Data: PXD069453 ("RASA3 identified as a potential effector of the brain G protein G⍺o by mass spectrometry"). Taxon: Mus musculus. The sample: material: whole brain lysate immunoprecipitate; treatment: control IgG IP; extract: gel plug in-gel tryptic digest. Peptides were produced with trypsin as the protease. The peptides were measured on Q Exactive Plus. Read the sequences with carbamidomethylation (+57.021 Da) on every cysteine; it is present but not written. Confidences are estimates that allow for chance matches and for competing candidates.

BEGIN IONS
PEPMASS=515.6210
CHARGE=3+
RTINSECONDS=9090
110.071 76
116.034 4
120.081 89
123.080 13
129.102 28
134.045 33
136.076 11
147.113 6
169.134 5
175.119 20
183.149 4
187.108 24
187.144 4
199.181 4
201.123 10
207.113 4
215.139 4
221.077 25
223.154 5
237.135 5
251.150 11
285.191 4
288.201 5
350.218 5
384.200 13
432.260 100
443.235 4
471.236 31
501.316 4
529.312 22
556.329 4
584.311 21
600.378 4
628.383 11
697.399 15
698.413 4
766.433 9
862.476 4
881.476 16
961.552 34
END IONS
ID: KGVFPVSFVHILSD (0.99)
Mods: none | Theoretical neutral mass: 1543.8399 Da | Mass error: +0.8 ppm | Explained intensity: 79% | Bond coverage: 8 of 13 | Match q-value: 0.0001 | Neutral mass: 1543.841 Da | Residues whose order the peaks leave open: K1-V3, S7-F8, H10-L12
Explained peaks: {"110.071": "imm(H)", "116.034": "y1-H2O", "120.081": "imm(F)", "134.045": "y1", "187.108": "VS internal", "201.123": "LS internal", "221.077": "y2", "223.154": "HI-CO internal", "237.135": "VH internal", "251.150": "HI internal", "285.191": "b3", "350.218": "VHI internal", "384.200": "FVH internal", "432.260": "b4", "471.236": "SFVH internal", "501.316": "a5", "529.312": "b5", "584.311": "y5", "628.383": "b6", "697.399": "b7-H2O", "862.476": "b8", "961.552": "b9"}